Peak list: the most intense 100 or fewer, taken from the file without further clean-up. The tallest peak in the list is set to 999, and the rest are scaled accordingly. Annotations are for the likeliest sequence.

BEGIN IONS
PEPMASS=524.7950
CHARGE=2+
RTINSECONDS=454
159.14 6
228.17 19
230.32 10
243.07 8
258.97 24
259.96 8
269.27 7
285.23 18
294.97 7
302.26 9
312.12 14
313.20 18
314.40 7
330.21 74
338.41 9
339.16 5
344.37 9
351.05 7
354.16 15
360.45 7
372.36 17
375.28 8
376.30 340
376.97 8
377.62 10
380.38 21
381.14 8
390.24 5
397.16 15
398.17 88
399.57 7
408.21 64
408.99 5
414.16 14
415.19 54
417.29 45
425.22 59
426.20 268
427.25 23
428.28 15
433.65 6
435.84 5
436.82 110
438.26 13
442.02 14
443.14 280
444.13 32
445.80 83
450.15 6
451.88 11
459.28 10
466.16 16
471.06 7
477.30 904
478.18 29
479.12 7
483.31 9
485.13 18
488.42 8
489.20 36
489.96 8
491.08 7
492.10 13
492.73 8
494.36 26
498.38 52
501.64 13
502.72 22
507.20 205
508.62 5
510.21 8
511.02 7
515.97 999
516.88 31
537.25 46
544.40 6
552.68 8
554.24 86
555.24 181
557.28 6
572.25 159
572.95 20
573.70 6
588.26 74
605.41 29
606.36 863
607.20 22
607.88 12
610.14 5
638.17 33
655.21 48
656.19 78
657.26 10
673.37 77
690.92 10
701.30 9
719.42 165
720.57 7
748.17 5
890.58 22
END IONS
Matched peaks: 376.30 (y1 +K[TMT6plex]) | 477.30 (y2 +T) | 606.36 (y3 +E) | 719.42 (y4 +L) | 417.29 (y5^2+ +N) | 890.58 (y6 +G) | 445.80 (y6^2+) | 489.20 (y7^2+ +S) | 330.21 (b4) | 443.14 (b5 +L) | 572.25 (b6 +E) | 673.37 (b7 +T) | 588.26 (y3-18) | 436.82 (y6-18^2+) | 425.22 (b5-18) | 426.20 (b5-17) | 554.24 (b6-18) | 555.24 (b6-17) | 655.21 (b7-18) | 656.19 (b7-17) | 415.19 (a5) | 515.97 (parent-18^2+) | 427.25 (b5-17 isotope) | 444.13 (b5 isotope) | 478.18 (y2 isotope) | 607.20 (y3 isotope) | 657.26 (b7-17 isotope) | 720.57 (y4 isotope)
First choice: ASGNLETK[TMT6plex] [0.98]
PTMs: a TMT 6/10/11-plex tag on K8; Molecular formula: C41[13C]4H78N11[15N]O16; Error: -0.8 ppm; Matched intensity: 81%; Bonds covered: 7 of 7; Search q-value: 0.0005

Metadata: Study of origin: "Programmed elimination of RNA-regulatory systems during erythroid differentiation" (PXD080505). Species listed for the study: Homo sapiens and Mus musculus. The sample: material: sorted blood reticulocytes; method: TMT multiplexed, SPS-MS3 with FAIMS; fraction: BPRP fraction 05. The peptides result from digestion with trypsin. The data were collected using CID fragmentation. Fragment tolerance: 0.5 m/z.